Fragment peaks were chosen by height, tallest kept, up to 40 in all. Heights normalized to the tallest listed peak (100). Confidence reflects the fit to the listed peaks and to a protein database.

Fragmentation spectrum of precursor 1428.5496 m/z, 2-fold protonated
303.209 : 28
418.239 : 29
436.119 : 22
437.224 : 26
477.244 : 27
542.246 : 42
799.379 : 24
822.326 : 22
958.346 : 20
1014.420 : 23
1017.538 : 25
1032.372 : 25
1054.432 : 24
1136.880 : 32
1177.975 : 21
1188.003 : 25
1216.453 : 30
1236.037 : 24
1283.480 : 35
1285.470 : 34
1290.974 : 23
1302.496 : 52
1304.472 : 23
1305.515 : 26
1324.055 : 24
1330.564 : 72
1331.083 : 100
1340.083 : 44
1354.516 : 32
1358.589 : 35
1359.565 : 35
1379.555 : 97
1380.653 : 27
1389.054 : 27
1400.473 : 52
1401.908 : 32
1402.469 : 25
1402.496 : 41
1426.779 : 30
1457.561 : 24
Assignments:
| m/z | ion |
|---|---|
| 303.21 | y2 +KR |
| 418.24 | y3 +D |
| 1216.45 | y9 |
| 1285.47 | y10-H2O |
| 1379.56 | precursor-H3PO4++ |
Possible sequences:
1. S(+79.97)SLPVTEDEKEEESS(+79.97)EEEDEDKR [0.25]
2. S(+79.97)SLPVTEDEKEEES(+79.97)SEEEDEDKR [0.20]
3. SS(+79.97)LPVTEDEKEEESS(+79.97)EEEDEDKR [0.05]
These differ only in where the modification sits.
Precursor neutral mass: 2855.085 Da

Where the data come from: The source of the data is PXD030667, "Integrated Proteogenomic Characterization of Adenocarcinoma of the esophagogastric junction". This one is from Homo sapiens. Cleaved with trypsin. Which instrument? autoflex.